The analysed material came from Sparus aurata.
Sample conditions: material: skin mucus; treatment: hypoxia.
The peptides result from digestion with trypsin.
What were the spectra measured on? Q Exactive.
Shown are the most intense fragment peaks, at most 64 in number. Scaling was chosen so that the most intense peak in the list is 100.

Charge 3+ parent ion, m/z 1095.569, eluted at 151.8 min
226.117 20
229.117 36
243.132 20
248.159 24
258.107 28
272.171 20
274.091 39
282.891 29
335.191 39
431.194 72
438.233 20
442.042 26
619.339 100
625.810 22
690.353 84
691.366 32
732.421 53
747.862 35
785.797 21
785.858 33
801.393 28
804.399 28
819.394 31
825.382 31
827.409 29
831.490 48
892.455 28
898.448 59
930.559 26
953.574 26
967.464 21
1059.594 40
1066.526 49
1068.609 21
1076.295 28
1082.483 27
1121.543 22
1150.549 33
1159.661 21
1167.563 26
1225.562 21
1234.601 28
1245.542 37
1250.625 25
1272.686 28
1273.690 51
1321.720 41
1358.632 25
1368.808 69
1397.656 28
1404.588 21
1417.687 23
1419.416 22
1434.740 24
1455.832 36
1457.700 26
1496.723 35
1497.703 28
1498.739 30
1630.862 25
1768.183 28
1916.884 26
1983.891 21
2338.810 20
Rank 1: AMLDPPPGLNNNYVTTMSPLVEVVLGNISTK (confidence 90%)
Modifications: none; Chemical formula: C145H238N36O46S2; Calculated mass: 3283.6832 Da; Bond coverage: 13 of 30; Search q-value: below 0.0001; Species: Sparus aurata; Observed mass: 3283.685 Da; Order taken from the database: A1-D4, P5-L9, N10-Y13, T15-M17, P19-V21, G26-I28, T30-K31
Annotation: {"248.159": "y2 +TK", "335.191": "y3 +S", "619.339": "y6 +GNI", "732.421": "y7 +L", "831.490": "y8 +V", "930.559": "y9 +V", "1059.594": "y10 +E", "1368.808": "y13 +PLV", "1455.832": "y14 +S", "431.194": "b4", "892.455": "b9", "1397.656": "b13", "1496.723": "b14 +V", "1916.884": "b18"}